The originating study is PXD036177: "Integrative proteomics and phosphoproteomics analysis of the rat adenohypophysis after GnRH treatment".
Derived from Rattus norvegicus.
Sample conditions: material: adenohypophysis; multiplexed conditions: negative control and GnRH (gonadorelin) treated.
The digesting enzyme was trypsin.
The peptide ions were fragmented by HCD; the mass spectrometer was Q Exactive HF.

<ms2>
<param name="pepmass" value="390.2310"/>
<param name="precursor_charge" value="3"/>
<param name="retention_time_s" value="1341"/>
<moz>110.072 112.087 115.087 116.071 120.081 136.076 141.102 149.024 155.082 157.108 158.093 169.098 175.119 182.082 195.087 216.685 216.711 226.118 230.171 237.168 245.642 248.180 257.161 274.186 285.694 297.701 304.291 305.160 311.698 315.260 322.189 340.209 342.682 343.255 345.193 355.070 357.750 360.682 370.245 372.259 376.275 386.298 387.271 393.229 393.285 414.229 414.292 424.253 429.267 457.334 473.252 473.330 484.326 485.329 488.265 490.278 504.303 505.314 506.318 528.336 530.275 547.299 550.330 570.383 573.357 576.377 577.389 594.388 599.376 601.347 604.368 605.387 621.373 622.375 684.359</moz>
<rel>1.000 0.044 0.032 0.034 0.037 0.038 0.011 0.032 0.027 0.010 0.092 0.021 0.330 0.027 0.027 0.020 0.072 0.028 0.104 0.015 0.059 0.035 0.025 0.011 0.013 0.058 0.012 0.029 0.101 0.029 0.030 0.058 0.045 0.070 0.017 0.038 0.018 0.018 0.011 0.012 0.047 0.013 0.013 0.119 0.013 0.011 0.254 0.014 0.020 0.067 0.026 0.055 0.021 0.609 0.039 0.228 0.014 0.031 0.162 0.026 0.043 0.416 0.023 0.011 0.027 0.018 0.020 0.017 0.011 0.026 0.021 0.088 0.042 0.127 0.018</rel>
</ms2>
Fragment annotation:
mz,ion
175.119,y1 +R
322.189,y2 +F
393.229,y3 +A
490.278,y4 +P
245.642,y4^2
547.299,y5 +G
684.359,y6 +H
342.682,y6^2
343.255,b1 +[+229.1629]-L
414.292,b2 +A
485.329,b3 +A
311.698,b4^2 +H
340.209,b5^2 +G
424.253,b7^2 +PA
157.108,y1-H2O
158.093,y1-NH3
305.160,y2-NH3
473.252,y4-NH3
530.275,y5-NH3
315.260,a1
386.298,a2
457.334,a3
141.102,int. PA-CO
155.082,int. GP
169.098,int. PA
195.087,int. HG
226.118,int. GPA
110.072,H immonium
112.087,R-NH3 immonium
120.081,F immonium
230.171,tag ion
Likeliest peptide: [+229.1629]-LAAHGPAFR (prob. 0.99)
Precursor mass error: -0.3 ppm; Explained intensity: 74%; Bonds covered: 8 of 8; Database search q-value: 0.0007; Organism: Rattus norvegicus; Cleavage: one end was not made by the enzyme; Stretches of unproven order: none